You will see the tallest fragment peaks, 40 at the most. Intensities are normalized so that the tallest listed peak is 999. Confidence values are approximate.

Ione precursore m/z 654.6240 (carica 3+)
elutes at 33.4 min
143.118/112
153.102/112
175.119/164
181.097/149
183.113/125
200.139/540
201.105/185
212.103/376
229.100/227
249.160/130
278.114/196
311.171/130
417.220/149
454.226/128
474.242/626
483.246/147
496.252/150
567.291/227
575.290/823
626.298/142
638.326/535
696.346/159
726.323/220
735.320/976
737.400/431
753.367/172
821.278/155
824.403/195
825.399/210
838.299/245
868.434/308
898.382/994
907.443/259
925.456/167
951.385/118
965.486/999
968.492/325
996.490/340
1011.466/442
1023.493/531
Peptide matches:
1. YNMN[+0.9840]ANEILYC[+57.0215]TGGQGR - possible, 60%
2. YNMNAN[+0.9840]EILYC[+57.0215]TGGQGR - unlikely, 30%
Positional isomers that this scan does not fully resolve.
Observed mass: 1960.850 Da
What each peak is, taking the likeliest candidate: y1+ = 175.12 | y4+ = 417.22 | y5+ = 474.24 | y6+ = 575.29 | y7+ = 735.32 | y8+ = 898.38 | y9+ = 1011.47 | b2+ = 278.11 | b7+ = 838.30 | b8+ = 951.39 | b7-NH3+ = 821.28

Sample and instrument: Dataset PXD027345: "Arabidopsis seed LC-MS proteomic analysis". The analysed material came from Arabidopsis thaliana. Sample details: strain: Columbia-0; material: germinating seeds; genotype: wild type; extract: total protein, chloroform/methanol precipitation, tryptic digest. Digestion was done with trypsin. Fragmentation was carried out by HCD, with Q Exactive HF as the instrument.